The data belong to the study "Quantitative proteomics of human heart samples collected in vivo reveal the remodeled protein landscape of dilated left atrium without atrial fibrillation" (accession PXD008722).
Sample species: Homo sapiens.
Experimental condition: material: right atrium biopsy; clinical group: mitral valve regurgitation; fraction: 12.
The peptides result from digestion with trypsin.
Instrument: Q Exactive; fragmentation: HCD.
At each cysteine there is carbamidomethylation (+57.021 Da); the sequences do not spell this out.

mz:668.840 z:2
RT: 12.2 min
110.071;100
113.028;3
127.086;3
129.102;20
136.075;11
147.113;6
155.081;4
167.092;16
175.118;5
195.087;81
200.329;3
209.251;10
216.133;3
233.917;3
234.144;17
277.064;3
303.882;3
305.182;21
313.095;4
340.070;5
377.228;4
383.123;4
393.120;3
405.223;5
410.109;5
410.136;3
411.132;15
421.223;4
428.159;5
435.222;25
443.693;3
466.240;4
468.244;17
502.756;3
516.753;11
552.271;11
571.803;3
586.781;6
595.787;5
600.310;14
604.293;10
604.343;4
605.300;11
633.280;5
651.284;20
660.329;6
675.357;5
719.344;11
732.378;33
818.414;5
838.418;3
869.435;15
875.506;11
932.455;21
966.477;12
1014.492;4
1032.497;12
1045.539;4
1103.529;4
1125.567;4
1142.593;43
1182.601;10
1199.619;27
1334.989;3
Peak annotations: 147.113 is y1, 234.144 is y2, 305.182 is y3, 468.244 is y4, 605.300 is y5, 719.344 is y6, 818.414 is y7, 932.455 is y8, 1045.539 is y9, 1142.593 is y10, 571.803 is y10²⁺, 1199.619 is y11, 600.310 is y11²⁺, 195.087 is b2, 405.223 is b4, 732.378 is b7, 869.435 is b8, 435.222 is b8²⁺, 1032.497 is b9, 516.753 is b9²⁺, 1103.529 is b10, 552.271 is b10²⁺, 595.787 is b11²⁺, 129.102 is y1-H2O, 216.133 is y2-H2O, 1125.567 is y10-NH3, 1014.492 is b9-H2O, 586.781 is b11-H2O²⁺, 167.092 is a2, 377.228 is a4, 660.329 is precursor-NH3²⁺, 127.086 is int. GP-CO, 155.081 is int. GP, 675.357 is int. PINVNH, 110.071 is imm H, 136.075 is imm Y
Ranking:
* HGPINVNHYASK 0.99
Mods: none
Explained intensity: 78%
Bond coverage: 11 of 11
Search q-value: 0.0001
From protein: Ninjurin-1 (NINJ1, Q92982)
Organism: Homo sapiens
Observed mass: 1335.665 Da